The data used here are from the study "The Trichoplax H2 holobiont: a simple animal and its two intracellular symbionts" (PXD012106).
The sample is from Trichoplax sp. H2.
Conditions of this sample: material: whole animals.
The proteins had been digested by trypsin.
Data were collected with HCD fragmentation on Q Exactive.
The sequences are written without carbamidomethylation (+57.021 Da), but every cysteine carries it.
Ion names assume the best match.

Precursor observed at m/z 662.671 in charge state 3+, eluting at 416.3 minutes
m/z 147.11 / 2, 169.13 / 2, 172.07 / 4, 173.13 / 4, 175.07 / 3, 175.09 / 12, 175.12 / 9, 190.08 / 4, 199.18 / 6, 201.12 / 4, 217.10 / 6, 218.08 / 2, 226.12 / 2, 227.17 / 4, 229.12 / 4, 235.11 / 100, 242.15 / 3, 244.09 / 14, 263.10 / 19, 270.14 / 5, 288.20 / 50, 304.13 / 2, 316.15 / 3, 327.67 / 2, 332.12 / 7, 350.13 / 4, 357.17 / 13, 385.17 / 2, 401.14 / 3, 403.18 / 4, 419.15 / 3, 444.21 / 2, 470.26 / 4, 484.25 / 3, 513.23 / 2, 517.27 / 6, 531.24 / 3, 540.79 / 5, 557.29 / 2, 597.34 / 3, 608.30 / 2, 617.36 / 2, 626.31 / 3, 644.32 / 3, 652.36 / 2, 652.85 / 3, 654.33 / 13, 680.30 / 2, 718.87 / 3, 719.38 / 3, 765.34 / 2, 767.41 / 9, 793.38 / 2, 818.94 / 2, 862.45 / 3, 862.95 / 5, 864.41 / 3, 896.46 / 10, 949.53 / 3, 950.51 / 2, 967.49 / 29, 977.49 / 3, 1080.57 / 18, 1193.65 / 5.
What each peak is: 173.13 internal SL-CO, 175.07 internal SS, 175.12 y1, 199.18 internal LI-CO, 201.12 internal SL, 227.17 internal LI, 229.12 internal LD, 235.11 a2, 242.15 internal QL, 244.09 internal DQ, 263.10 b2, 288.20 y2, 316.15 internal SLD, 327.67 y5 2+, 332.12 b3-H2O, 350.13 b3, 357.17 internal LDQ, 403.18 internal SSLD, 419.15 b4-H2O, 470.26 internal LDQL, 484.25 y8 2+, 517.27 y4, 540.79 y9 2+, 597.34 y10 2+, 652.36 y11-H2O 2+, 652.85 y11-NH3 2+, 654.33 y5, 718.87 y12 2+, 719.38 y12 2+ isotope, 767.41 y6, 818.94 y14 2+, 862.45 y15 2+, 862.95 y15 2+ isotope, 896.46 y7, 967.49 y8, 1080.57 y9, 1193.65 y10
Putative peptide: DFSSLDQLIAEIHNDIR
Estimated probability: 99%
Chemical formula: C86H136N24O30
Calculated monoisotopic mass: 1984.9854 Da
Explained intensity: 83%
Backbone bonds with an ion: 12 of 16
Observed mass: 1984.991 Da